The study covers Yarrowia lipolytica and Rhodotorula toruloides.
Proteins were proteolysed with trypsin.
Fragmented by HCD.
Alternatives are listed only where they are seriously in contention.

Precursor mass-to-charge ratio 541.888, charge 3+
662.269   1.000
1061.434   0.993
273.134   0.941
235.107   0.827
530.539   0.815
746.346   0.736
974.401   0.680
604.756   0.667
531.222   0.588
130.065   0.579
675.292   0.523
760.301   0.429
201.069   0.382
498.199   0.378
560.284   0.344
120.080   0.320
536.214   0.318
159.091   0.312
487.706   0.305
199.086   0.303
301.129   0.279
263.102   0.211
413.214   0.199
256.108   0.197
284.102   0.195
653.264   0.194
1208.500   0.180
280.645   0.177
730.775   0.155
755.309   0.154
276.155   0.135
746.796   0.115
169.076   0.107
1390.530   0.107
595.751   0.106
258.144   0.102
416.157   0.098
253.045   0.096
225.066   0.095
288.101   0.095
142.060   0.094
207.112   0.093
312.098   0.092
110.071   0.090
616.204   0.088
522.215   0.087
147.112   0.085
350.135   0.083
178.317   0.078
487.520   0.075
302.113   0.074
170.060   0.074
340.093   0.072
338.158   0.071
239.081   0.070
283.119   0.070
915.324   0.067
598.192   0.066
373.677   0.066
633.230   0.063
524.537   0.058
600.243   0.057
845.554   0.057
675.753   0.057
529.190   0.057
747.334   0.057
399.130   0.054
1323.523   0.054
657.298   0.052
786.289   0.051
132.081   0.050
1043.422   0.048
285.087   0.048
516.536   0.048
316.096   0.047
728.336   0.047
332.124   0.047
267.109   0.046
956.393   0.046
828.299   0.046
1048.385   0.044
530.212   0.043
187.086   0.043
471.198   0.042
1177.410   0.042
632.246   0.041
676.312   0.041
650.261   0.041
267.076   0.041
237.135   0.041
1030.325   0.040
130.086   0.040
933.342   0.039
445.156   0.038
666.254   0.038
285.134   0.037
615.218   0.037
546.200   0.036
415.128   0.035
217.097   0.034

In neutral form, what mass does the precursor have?
With 1.00728 as the proton mass, (m/z − 1.00728) × 3 = 1622.642 Da.

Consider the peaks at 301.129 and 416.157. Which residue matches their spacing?
The step is 115.028; aspartate (D) has residue mass 115.027 and matches it.

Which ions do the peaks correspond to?
147.112 -> y1, 276.155 -> y2, 413.214 -> y3, 207.112 -> y3(2+), 560.284 -> y4, 280.645 -> y4(2+), 338.158 -> y5(2+), 746.346 -> y6, 373.677 -> y6(2+), 974.401 -> y7, 487.706 -> y7(2+), 1061.434 -> y8, 531.222 -> y8(2+), 1208.500 -> y9, 604.756 -> y9(2+), 1323.523 -> y10, 662.269 -> y10(2+), 755.309 -> y11(2+), 301.129 -> b2, 416.157 -> b3, 650.261 -> b5, 130.086 -> y1-NH3, 258.144 -> y2-H2O, 657.298 -> y5-H2O, 728.336 -> y6-H2O, 956.393 -> y7-H2O, 1043.422 -> y8-H2O, 522.215 -> y8-H2O(2+), 595.751 -> y9-H2O(2+), 653.264 -> y10-H2O(2+), 746.796 -> y11-NH3(2+), 283.119 -> b2-H2O, 284.102 -> b2-NH3, 399.130 -> b3-NH3, 546.200 -> b4-NH3, 632.246 -> b5-H2O, 633.230 -> b5-NH3, 273.134 -> a2, 536.214 -> prec-NH3(3+), 217.097 -> int FS-H2O, 235.107 -> int FS, 263.102 -> int DF, 267.109 -> int HE, 285.134 -> int FH, 288.101 -> int SC(+125.05)-CO, 302.113 -> int WD, 316.096 -> int SC(+125.05), 332.124 -> int DFS-H2O, 350.135 -> int DFS, 415.128 -> int C(+125.05)AD, 471.198 -> int ADFH, 110.071 -> imm(H), 120.080 -> imm(F), 159.091 -> imm(W)

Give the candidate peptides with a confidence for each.
NWDFSC(+125.05)ADFHEK - very high

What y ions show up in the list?
y1, y2, y3, y4, y5, y6, y7, y8, y9, y10 and y11.

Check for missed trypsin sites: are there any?
It has none.